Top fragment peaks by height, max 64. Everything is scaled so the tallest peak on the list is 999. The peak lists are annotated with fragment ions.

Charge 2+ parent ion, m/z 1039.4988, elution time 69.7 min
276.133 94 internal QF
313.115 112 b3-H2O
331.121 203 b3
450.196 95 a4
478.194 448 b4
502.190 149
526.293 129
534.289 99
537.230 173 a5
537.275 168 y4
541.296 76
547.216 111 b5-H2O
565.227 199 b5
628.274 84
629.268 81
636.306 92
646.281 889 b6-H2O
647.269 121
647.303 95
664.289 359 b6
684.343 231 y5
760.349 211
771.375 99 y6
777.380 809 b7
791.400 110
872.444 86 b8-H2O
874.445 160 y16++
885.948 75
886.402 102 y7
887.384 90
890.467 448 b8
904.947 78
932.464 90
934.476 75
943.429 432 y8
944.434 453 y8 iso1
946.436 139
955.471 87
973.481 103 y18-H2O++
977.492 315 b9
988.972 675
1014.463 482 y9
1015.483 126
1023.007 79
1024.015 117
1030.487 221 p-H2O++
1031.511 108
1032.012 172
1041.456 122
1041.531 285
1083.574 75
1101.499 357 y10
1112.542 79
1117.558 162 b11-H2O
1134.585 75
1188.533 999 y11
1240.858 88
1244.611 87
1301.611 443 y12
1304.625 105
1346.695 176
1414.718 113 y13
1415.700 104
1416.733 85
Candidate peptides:
- [Carbamidomethyl]-GTDFSVLLSSAGDSFSQFR (prob. 70%)
- other (prob. 30%)

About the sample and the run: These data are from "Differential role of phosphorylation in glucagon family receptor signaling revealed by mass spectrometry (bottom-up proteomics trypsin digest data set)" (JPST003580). Organism(s): Homo sapiens. Recorded for this sample: strain: FreeStyle 293-F; material: cells; treatment: biotinylated GCGR agonist; dose: 1 µM; time: 10 min. Digestion protease: trypsin.